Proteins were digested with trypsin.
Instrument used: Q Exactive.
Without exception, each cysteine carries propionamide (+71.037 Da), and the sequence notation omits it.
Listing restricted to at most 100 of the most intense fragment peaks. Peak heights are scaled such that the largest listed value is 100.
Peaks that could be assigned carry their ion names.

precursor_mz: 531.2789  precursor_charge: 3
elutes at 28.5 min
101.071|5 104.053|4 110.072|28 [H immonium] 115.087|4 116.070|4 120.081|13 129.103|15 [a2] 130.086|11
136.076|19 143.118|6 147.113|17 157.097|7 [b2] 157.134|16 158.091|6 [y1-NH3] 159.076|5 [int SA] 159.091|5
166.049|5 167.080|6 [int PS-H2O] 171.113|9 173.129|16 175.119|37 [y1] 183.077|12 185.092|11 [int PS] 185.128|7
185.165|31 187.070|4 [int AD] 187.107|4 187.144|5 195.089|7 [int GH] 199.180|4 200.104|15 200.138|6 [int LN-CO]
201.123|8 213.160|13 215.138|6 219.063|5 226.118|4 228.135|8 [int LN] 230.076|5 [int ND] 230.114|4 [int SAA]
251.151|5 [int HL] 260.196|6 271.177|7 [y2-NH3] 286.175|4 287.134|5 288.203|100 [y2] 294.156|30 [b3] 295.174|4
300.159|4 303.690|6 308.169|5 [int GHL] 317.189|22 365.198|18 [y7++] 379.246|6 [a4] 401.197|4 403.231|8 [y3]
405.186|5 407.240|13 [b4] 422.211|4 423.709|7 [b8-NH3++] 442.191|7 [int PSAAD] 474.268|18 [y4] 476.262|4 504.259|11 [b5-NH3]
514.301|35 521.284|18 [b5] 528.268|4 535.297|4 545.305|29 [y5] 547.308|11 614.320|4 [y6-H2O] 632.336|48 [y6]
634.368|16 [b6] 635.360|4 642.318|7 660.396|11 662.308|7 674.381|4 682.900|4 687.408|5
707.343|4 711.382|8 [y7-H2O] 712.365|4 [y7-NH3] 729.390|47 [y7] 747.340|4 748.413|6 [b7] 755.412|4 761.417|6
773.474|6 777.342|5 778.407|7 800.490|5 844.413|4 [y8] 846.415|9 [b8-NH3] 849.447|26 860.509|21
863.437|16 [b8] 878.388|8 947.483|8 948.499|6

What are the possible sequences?
1) VGHLNLNDPSAADLR (prob. 0.99)

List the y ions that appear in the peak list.
y1, y2, y3, y4, y5, y6, y7 and y8.

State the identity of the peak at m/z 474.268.
The identity of the m/z 474.268 peak is y4: the last 4 residues (ADLR), charge 1+.